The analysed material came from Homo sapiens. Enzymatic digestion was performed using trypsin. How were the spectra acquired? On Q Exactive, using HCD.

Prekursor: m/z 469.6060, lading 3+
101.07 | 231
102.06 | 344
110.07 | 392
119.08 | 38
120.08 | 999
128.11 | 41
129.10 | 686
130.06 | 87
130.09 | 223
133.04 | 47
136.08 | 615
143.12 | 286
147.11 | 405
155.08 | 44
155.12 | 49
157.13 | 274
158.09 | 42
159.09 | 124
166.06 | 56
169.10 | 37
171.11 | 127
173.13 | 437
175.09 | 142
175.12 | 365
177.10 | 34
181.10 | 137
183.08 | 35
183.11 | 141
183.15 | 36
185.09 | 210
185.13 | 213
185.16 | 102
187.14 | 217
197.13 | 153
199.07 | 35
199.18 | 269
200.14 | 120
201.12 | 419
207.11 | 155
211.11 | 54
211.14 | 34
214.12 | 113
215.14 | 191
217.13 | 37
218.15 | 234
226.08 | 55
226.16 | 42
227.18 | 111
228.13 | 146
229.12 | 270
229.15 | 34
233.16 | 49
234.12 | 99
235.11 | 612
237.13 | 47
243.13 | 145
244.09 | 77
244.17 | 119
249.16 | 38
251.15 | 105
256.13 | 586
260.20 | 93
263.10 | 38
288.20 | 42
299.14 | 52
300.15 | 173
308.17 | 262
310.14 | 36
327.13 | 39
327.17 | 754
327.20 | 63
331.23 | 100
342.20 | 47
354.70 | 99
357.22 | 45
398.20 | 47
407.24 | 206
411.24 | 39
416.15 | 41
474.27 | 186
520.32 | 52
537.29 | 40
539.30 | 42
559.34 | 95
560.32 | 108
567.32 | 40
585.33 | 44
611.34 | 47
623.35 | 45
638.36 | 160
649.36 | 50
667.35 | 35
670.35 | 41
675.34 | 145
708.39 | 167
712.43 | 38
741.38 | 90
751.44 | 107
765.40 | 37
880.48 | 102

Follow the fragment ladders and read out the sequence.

Charge 3+ and m/z 469.6060 put the neutral mass of the precursor at 1405.796 Da.

y ladder, starting at 19.018 for water plus a proton, read from the C-terminus:
y1 147.11: +128.09 = K
y2 218.15: +71.04 = A
y3 331.23: +113.08 = L/I
y5 559.34: +228.11 = a gap consistent with D + L/I, or E + V, or M + P
Between the last y ion and the whole peptide (MH+): 847.46 = a gap, not read here

For the b series, read from the N-terminus and start from a proton (1.007):
b1 171.11: +170.10 = L/I with the terminal +57.02
b2 308.17: +137.06 = H
b3 407.24: +99.07 = V
b4 520.32: +113.08 = L/I
b5 649.36: +129.04 = E

The complement of y 559.34 lies 199.11 from b 649.36: a gap consistent with A + Q

From these steps alone: [Carbamidomethyl]-LHVLE<gap 199.11><gap 228.11>LAK. L stands for leucine or isoleucine, which have the same mass.

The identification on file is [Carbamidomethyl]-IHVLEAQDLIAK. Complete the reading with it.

AQ accounts for the 199.11 gap (calc. 199.096).
DL accounts for the 228.11 gap (calc. 228.111).
Whole peptide: calculated 1405.793 Da, measured 1405.796.

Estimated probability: 0.90
Annotated peaks: [(101.07, "Imm-Q"), (102.06, "Imm-E"), (110.07, "Imm-H"), (129.10, "y1-H2O"), (130.09, "y1-NH3"), (143.12, "a1"), (147.11, "y1"), (171.11, "b1"), (200.14, "y2-H2O"), (201.12, "y2-NH3"), (218.15, "y2"), (308.17, "b2"), (331.23, "y3"), (407.24, "b3"), (520.32, "b4"), (559.34, "y5"), (649.36, "b5")]